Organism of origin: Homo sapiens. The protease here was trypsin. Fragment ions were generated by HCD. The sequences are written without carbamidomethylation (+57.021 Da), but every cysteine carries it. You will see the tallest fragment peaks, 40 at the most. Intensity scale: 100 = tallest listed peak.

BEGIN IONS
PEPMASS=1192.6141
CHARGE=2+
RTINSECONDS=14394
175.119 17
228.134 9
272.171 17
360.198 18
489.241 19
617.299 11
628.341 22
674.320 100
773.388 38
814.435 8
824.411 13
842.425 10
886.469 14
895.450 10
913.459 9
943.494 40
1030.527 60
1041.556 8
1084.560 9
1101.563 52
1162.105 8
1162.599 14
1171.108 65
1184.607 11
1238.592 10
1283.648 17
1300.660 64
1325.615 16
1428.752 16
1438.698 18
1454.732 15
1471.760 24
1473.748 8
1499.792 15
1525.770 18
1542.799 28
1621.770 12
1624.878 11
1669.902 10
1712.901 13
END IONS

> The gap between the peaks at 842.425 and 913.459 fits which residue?
The residue mass of alanine (A) is 71.037, which matches the gap of 71.034.

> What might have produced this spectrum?
GLGLDESGLAK[Carbamyl]QAASGLVGQENAR - secure, 99%

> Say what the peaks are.
y1 (175.119), y3 (360.198), y4 (489.241), y5 (617.299), y6 (674.320), y7 (773.388), y8 (886.469), y9 (943.494), y10 (1030.527), y11 (1101.563), y13 (1300.660), y14 (1471.760), y15 (1542.799), y17 (1712.901), b3 (228.134), b9 (842.425), b10 (913.459), b11 (1084.560), b13 (1283.648), y14-NH3 (1454.732), y15-NH3 (1525.770), b9-H2O (824.411), b10-H2O (895.450)

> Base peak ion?
The ion observed at m/z 674.320 is y6. It represents the last 6 residues (GQENAR), charge 1+.

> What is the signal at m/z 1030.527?
The m/z 1030.527 peak is y10, meaning the last 10 residues (SGLVGQENAR), charge 1+.

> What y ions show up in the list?
y1, y3, y4, y5, y6, y7, y8, y9, y10, y11, y13, y14, y15 and y17.